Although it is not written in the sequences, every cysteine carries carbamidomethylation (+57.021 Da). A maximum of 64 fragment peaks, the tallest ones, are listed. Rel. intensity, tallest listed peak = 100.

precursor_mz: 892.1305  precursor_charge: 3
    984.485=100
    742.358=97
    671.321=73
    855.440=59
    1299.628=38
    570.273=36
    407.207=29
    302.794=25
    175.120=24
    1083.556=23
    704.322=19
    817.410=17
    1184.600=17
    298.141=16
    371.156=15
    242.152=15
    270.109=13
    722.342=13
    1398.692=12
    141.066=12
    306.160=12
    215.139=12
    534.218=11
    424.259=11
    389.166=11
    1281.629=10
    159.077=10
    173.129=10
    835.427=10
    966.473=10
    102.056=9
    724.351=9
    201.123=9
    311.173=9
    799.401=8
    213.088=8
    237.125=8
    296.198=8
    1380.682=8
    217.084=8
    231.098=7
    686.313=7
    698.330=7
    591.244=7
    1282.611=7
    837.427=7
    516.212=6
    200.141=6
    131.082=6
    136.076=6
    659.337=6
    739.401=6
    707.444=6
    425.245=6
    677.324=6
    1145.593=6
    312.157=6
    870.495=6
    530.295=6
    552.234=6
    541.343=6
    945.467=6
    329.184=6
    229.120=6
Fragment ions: y_8 (984.485); y_6 (742.358); y_5 (671.321); y_7 (855.440); y_11 (1299.628); y_4 (570.273); y_3 (407.207); y_1 (175.120); y_9 (1083.556); b_7-H2O (704.322); b_8-H2O (817.410); y_10 (1184.600); b_4-H2O (371.156); IQ internal (242.152); b_3-H2O (270.109); b_7 (722.342); y_12 (1398.692); b_2-H2O (141.066); y_2 (306.160); TL internal (215.139); b_5-H2O (534.218); b_4 (389.166); y_11-H2O (1281.629); b_2 (159.077); VT-CO internal (173.129); b_8 (835.427); y_8-H2O (966.473); imm E (102.056); y_6-H2O (724.351); VT internal (201.123); QVT-H2O internal (311.173); TE-H2O internal (213.088); y_12-H2O (1380.682); DT internal (217.084); TE internal (231.098); b_6-H2O (591.244); y_11-NH3 (1282.611); y_7-H2O (837.427); a_2 (131.082); imm Y (136.076); b_11-H2O (1145.593); b_5 (552.234); b_9-H2O (945.467); QVT internal (329.184); VE internal (229.120)
Sequence: GTETYGLIQVTLVDTVELATYTMR (confidence 99%)
Modifications: none
Formula: C118H192N28O40S
Calculated mass: 2673.3571 Da
Error: +4.7 ppm
Bond coverage: 17 of 23
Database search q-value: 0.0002
Stretches of unproven order: G1-T2, E3-T4, G6-L7, Q9-L12

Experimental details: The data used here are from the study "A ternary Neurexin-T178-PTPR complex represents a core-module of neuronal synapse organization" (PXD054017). The study covers Mus musculus and Rattus norvegicus. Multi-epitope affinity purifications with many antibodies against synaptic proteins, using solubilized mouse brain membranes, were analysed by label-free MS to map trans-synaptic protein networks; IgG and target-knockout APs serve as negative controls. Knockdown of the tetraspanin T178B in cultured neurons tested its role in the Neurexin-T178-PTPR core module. Digest: trypsin. For these spectra the fragmentation method was HCD.